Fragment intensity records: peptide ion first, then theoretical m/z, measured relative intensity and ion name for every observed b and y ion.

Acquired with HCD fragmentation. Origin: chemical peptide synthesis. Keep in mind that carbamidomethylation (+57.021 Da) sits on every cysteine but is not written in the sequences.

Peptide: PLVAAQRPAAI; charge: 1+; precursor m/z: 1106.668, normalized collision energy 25
- 371.2289 (47) "y4"
- 381.2496 (38) "b4"
- 452.2867 (69) "b5"
- 527.3300 (65) "y5"
- 580.3453 (97) "b6"
- 726.4257 (55) "y7"
- 736.4464 (999) "b7"
- 904.5363 (61) "b9"
- 975.5734 (213) "b10"

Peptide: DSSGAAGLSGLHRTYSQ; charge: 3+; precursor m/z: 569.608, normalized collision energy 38
- 147.0764 (887) "y1"
- 203.0663 (491) "b2"
- 234.1084 (446) "y2"
- 290.0983 (19) "b3"
- 347.1198 (48) "b4"
- 396.1934 (216) "y6^2+"
- 397.1718 (26) "y3"
- 418.1569 (45) "b5"
- 452.7354 (48) "y7^2+"
- 481.2462 (129) "y8^2+"
- 524.7621 (339) "y9^2+"
- 581.3042 (162) "y10^2+"
- 609.8149 (397) "y11^2+"
- 645.3335 (310) "y12^2+"
- 654.3206 (540) "y5"
- 680.8521 (79) "y13^2+"
- 709.3628 (112) "y14^2+"
- 752.8788 (36) "y15^2+"
- 791.3795 (856) "y6"
- 904.4636 (152) "y7"
- 961.4850 (614) "y8"
- 1048.5171 (999) "y9"
- 1161.6011 (133) "y10"
- 1218.6226 (218) "y11"
- 1289.6597 (71) "y12"

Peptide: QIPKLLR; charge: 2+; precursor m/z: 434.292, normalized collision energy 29
- 175.1190 (52) "y1"
- 242.1499 (74) "b2"
- 265.1947 (7) "y4^2+"
- 288.2030 (26) "y2"
- 313.7210 (367) "y5^2+"
- 370.2631 (8) "y6^2+"
- 401.2871 (85) "y3"
- 529.3820 (66) "y4"
- 626.4348 (999) "y5"
- 739.5189 (7) "y6"

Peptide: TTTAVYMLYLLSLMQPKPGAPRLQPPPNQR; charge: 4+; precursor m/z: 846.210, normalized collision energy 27
- 203.1026 (165) "b2"
- 304.1503 (52) "b3"
- 375.1874 (270) "b4"
- 474.2558 (179) "b5"
- 475.2643 (44) "y8^2+"
- 594.3358 (42) "y16^3+"
- 601.8412 (34) "y10^2+"
- 637.3192 (32) "b6"
- 638.0160 (45) "y17^3+"
- 675.7107 (55) "y18^3+"
- 704.7214 (241) "y19^3+"
- 708.3787 (32) "y6"
- 714.3969 (145) "y13^2+"
- 742.4160 (261) "y20^3+"
- 768.3597 (39) "b7"
- 780.1107 (277) "y21^3+"
- 826.9708 (341) "y15^2+"
- 834.4651 (618) "y22^3+"
- 836.4373 (40) "y7"
- 872.1599 (450) "y23^3+"
- 881.4437 (52) "b8"
- 891.0001 (115) "y16^2+"
- 915.8400 (471) "y24^3+"
- 956.5203 (187) "y17^2+"
- 970.1945 (999) "y25^3+"
- 1003.2173 (328) "y26^3+"
- 1013.0624 (45) "y18^2+"
- 1026.8962 (103) "y27^3+"
- 1056.5784 (138) "y19^2+"
- 1060.5789 (262) "y28^3+"
- 1090.5784 (58) "b20^2+"
- 1113.1204 (79) "y20^2+"

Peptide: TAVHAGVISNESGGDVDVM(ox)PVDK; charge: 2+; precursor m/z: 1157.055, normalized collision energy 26
- 262.1397 (179) "y2"
- 409.2194 (307) "b4"
- 458.2609 (999) "y4"
- 480.2565 (352) "b5"
- 537.2780 (228) "b6"
- 605.2963 (289) "y5"
- 636.3464 (469) "b7"
- 704.3647 (236) "y6"
- 749.4304 (496) "b8"
- 805.3763 (163) "b17^2+"
- 819.3917 (129) "y7"
- 836.4625 (131) "b9"
- 918.4601 (210) "y8"
- 928.4282 (185) "b19^2+"
- 1021.4784 (511) "y20^2+"
- 1071.0126 (280) "y21^2+"
- 1079.5480 (224) "b11"
- 1084.0022 (143) "b22^2+"
- 1147.5299 (195) "y11"
- 1166.5801 (96) "b12"
- 1223.6014 (109) "b13"
- 1234.5620 (196) "y12"
- 1363.6046 (112) "y13"
- 1395.6499 (326) "b15"
- 1477.6475 (87) "y14"
- 1494.7183 (163) "b16"
- 1564.6796 (369) "y15"
- 1609.7452 (269) "b17"
- 1677.7635 (318) "y16"
- 1708.8137 (259) "b18"
- 1855.8491 (345) "b19"
- 1904.8906 (135) "y19"

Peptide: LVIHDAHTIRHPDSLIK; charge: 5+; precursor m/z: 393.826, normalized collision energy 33
- 147.1128 (999) "y1"
- 187.1441 (61) "y3^2+"
- 213.1598 (253) "b2"
- 260.1969 (352) "y2"
- 334.1907 (49) "b9^3+"
- 336.7000 (368) "y6^2+"
- 393.7165 (321) "b7^2+"
- 439.5860 (73) "y11^3+"
- 460.3130 (203) "y4"
- 463.2650 (51) "y12^3+"
- 501.6073 (46) "y13^3+"
- 539.8220 (38) "y9^2+"
- 547.2936 (536) "y14^3+"
- 575.3399 (222) "y5"
- 584.9883 (52) "y15^3+"
- 590.3458 (207) "y10^2+"
- 658.8753 (43) "y11^2+"
- 672.3926 (176) "y6"
- 694.3939 (171) "y12^2+"
- 751.9073 (183) "y13^2+"

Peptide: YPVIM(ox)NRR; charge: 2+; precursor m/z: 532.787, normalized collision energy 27
- 175.1190 (999) "y1"
- 261.1234 (280) "b2"
- 360.1918 (158) "b3"
- 451.2555 (681) "y7^2+"
- 705.3824 (143) "y5"
- 804.4509 (106) "y6"
- 890.4553 (328) "b7"

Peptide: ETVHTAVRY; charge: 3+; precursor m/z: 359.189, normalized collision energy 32
- 182.0812 (83) "y1"
- 338.1823 (267) "y2"
- 373.7008 (448) "y6^2+"
- 423.2350 (71) "y7^2+"
- 437.2507 (356) "y3"
- 508.2878 (432) "y4"
- 609.3355 (999) "y5"
- 746.3944 (170) "y6"

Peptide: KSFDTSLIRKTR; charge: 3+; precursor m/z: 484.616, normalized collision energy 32
- 175.1190 (86) "y1"
- 216.1343 (12) "b2"
- 404.2616 (14) "y3"
- 437.2851 (13) "y7^2+"
- 487.8089 (266) "y8^2+"
- 545.3224 (112) "y9^2+"
- 618.8566 (312) "y10^2+"
- 662.3726 (999) "y11^2+"
- 892.4775 (7) "b8"